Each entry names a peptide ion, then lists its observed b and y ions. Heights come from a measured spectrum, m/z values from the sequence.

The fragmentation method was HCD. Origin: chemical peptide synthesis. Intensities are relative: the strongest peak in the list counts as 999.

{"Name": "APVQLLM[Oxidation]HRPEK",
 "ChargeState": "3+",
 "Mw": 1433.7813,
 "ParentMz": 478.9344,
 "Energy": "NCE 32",
 "m_z": [147.113, 169.097, 187.108, 268.166, 276.155, 333.688, 373.208, 396.224, 407.205, 463.747, 509.308, 520.289, 529.309, 531.797, 584.319, 633.853, 644.845, 666.368, 682.379, 813.404, 926.488, 1039.572, 1167.630],
 "rel_int": [158, 347, 42, 53, 32, 42, 200, 42, 74, 179, 32, 399, 126, 21, 778, 999, 32, 284, 294, 147, 116, 126, 32],
 "label": ["y1", "b2", "y3(2+)", "b3", "y2", "y5(2+)", "y3", "b4", "y6(2+)", "y7(2+)", "b5", "y8(2+)", "y4", "b9(2+)", "y9(2+)", "y10(2+)", "b11(2+)", "y5", "y11(2+)", "y6", "y7", "y8", "y9"]}

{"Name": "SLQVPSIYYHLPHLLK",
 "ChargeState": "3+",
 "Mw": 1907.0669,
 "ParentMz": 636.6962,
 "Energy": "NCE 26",
 "m_z": [147.113, 201.123, 260.197, 329.182, 373.281, 428.250, 592.335, 607.393, 648.877, 692.393, 720.477, 740.919, 790.453, 854.483, 857.536, 1020.599, 1183.662, 1480.831],
 "rel_int": [10, 140, 20, 220, 20, 60, 20, 80, 20, 30, 30, 999, 320, 170, 40, 30, 30, 20],
 "label": ["y1", "b2", "y2", "b3", "y3", "b4", "y9(2+)", "y5", "y10(2+)", "y11(2+)", "y6", "y12(2+)", "y13(2+)", "y14(2+)", "y7", "y8", "y9", "y12"]}

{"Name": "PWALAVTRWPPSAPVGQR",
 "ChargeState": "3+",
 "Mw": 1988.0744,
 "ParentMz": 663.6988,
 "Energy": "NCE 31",
 "m_z": [175.119, 284.139, 355.176, 406.225, 448.261, 454.751, 468.261, 539.298, 541.301, 556.320, 625.841, 627.357, 676.365, 714.389, 725.899, 761.418, 811.442, 817.960, 853.478, 895.515, 908.495, 946.518, 1081.594, 1094.574],
 "rel_int": [70, 390, 260, 20, 50, 60, 40, 40, 30, 50, 10, 10, 80, 40, 160, 440, 110, 400, 999, 30, 120, 330, 30, 50],
 "label": ["y1", "b2", "b3", "y8(2+)", "b8(2+)", "y9(2+)", "b4", "b5", "b9(2+)", "y5", "y11(2+)", "y6", "y12(2+)", "y7", "y13(2+)", "y14(2+)", "y8", "y15(2+)", "y16(2+)", "b8", "y9", "y17(2+)", "b9", "y10"]}